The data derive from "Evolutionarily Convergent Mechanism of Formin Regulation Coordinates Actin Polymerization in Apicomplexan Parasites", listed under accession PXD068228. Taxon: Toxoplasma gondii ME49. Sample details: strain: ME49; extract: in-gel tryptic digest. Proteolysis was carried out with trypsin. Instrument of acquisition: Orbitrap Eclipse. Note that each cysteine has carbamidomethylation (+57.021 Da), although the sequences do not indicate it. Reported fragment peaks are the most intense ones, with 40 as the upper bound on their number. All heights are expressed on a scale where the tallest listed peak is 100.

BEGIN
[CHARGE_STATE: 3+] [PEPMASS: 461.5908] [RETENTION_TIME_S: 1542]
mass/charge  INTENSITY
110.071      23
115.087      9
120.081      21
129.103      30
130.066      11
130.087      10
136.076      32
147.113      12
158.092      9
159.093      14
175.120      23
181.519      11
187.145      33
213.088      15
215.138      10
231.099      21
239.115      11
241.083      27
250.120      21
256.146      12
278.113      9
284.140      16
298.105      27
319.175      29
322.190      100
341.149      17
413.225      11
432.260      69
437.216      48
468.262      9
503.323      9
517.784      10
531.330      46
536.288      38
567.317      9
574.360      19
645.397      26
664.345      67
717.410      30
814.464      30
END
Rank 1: KTTHTPWVLSGR (confidence 0.99)
Mods: none | Calculated mass: 1381.7466 Da | Mass error: +2.8 ppm | Explained intensity: 36% | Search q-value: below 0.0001 | Protein: Bacterial surface antigen (D15) domain-containing protein (TGME49_205570, A0A125YGM2) | Location: 428-439 | Stretches of unproven order: K1-H4, S10-G11
What each peak is:
175.120 y1
319.175 y3
432.260 y4
531.330 y5
717.410 y6
814.464 y7
468.262 b4
158.092 y1-NH3
517.784 y9-H2O++
567.317 b10-H2O++
437.216 THTP internal
110.071 imm(H)
159.093 imm(W)